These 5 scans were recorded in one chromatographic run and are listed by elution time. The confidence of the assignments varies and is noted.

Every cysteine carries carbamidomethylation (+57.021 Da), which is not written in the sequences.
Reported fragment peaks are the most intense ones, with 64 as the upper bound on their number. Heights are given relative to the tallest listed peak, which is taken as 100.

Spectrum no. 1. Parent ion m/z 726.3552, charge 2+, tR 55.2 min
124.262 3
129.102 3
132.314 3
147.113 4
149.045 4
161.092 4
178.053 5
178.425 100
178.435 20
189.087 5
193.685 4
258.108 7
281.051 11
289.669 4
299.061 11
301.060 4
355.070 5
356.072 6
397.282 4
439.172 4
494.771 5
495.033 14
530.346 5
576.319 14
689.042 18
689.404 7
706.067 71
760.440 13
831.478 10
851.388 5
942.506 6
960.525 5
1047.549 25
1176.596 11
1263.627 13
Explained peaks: 129.102 is y1-H2O, 147.113 is y1, 161.092 is a2, 189.087 is b2, 258.108 is b3-H2O, 576.319 is y5, 689.404 is y6, 760.440 is y7, 831.478 is y8, 942.506 is y9-H2O, 960.525 is y9, 1047.549 is y10, 1176.596 is y11, 1263.627 is y12
Ranked matches: {"STSEST(fo)AALGCLVK": "very likely"}
Chemical formula: C59H102N16O24S
Precursor neutral mass: 1450.696 Da

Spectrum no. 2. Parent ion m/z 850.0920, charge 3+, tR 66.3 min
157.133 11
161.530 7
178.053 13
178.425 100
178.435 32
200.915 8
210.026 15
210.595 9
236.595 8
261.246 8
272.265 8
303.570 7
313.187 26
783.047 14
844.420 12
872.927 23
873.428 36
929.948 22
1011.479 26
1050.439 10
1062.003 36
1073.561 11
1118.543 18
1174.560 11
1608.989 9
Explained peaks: 157.133 is a2, 313.187 is b3, 844.420 is precursor-NH3+++, 872.927 is y16++, 873.428 is y16++ iso1, 929.948 is y17++, 1011.479 is y18++, 1062.003 is y19++, 1073.561 is y10, 1118.543 is y20++
Ranked matches: {"AIQLTYNPDES(fo)SKPNMIDAATLK": "long shot", "AIQLTYNPDESS(fo)KPNMIDAATLK": "long shot"}
Precursor neutral mass: 2547.254 Da

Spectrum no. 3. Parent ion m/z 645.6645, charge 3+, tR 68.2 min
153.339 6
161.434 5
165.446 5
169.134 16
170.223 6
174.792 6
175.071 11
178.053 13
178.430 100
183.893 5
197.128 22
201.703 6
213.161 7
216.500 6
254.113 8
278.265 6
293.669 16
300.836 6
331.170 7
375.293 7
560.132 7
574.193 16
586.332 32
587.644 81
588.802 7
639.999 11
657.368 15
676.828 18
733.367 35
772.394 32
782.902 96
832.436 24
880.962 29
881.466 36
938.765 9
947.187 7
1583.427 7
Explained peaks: 169.134 is PV-CO internal, 175.071 is b2, 197.128 is PV internal, 213.161 is VI internal, 254.113 is b3-H2O, 293.669 is y5++, 586.332 is y5, 587.644 is y17+++, 657.368 is y6, 676.828 is y13++, 733.367 is y14++, 772.394 is y7, 782.902 is y15++, 832.436 is y16++, 880.962 is y17++, 881.466 is y17++ iso1
Ranked matches: {"SSPVVIDASTAIDAPSNLR with a sodium ion in place of a proton (+21.982 Da) (unlocalised)": "toss-up"}
Precursor neutral mass: 1933.972 Da

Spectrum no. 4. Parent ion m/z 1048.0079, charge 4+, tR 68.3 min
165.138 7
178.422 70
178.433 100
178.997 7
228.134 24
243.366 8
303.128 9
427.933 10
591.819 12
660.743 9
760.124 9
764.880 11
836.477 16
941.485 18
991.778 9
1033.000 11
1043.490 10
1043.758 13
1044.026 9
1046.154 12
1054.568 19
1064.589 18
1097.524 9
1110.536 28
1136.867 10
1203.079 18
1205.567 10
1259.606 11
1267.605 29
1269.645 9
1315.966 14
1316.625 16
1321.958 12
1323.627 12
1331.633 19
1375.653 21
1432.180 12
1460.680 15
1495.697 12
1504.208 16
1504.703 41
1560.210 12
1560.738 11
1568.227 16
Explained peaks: 228.134 is b2, 591.819 is b10++, 836.477 is y8, 941.485 is b8, 1043.758 is precursor-NH3++++, 1054.568 is b9, 1064.589 is y10, 1203.079 is y22++, 1267.605 is y23++, 1269.645 is b11, 1331.633 is y24++, 1432.180 is y26++, 1460.680 is y27++, 1495.697 is y28-NH3++, 1504.208 is y28++, 1504.703 is y28++ iso1, 1568.227 is y29++
Ranked matches: {"VQWKVDNALQSGNSQESVTEQDSKDSTYS(fo)LSSTLTLSK": "long shot"}
Precursor neutral mass: 4188.002 Da

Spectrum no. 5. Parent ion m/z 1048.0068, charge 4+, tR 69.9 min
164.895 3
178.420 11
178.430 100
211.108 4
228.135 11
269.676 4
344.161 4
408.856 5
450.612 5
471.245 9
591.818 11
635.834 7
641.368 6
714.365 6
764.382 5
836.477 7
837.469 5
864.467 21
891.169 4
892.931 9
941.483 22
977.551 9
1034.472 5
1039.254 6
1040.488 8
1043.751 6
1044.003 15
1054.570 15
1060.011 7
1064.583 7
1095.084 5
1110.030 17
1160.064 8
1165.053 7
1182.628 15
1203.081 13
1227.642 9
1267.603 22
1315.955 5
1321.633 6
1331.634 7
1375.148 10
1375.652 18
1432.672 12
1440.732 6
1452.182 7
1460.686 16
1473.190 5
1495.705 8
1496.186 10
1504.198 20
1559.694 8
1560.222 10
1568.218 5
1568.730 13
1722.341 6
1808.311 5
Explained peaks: 211.108 is b2-NH3, 228.135 is b2, 471.245 is b8++, 591.818 is b10++, 764.382 is b14++, 864.467 is y8, 892.931 is b16++, 941.483 is b8, 977.551 is y9, 1043.751 is precursor-NH3++++, 1044.003 is precursor-NH3++++ iso1, 1054.570 is b9, 1064.583 is y10, 1110.030 is y20++, 1165.053 is b21++, 1182.628 is b10, 1203.081 is y22++, 1227.642 is y11, 1267.603 is y23++, 1331.634 is y24++, 1375.148 is y25++, 1375.652 is y25++ iso1, 1440.732 is b13, 1460.686 is y27++, 1504.198 is y28++, 1568.218 is y29++, 1568.730 is y29++ iso1
Ranked matches: {"VQWKVDNALQSGNSQESVTEQDSKDSTYSLSS(fo)TLTLSK": "long shot", "VQWKVDNALQSGNSQESVTEQDSKDSTYSLS(fo)STLTLSK": "long shot", "VQWKVDNALQSGNSQESVTEQDSKDSTYSLSSTLTLS(fo)K": "long shot", "VQWKVDNALQSGNSQESVTEQDSKDSTYSLSST(fo)LTLSK": "long shot"}
Precursor neutral mass: 4187.998 Da

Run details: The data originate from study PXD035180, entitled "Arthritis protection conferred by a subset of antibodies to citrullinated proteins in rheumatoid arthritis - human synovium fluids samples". Organism of origin: Homo sapiens. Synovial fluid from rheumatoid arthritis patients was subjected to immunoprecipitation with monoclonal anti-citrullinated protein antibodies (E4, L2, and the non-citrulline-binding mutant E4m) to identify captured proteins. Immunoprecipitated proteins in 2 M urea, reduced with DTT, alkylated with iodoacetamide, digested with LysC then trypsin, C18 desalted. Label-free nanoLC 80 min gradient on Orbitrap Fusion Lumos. The sample: material: synovial fluid, immunoprecipitated; clinical group: rheumatoid arthritis. Peptides were produced with trypsin as the protease. Acquisition details: instrument Orbitrap Fusion Lumos, fragmentation HCD.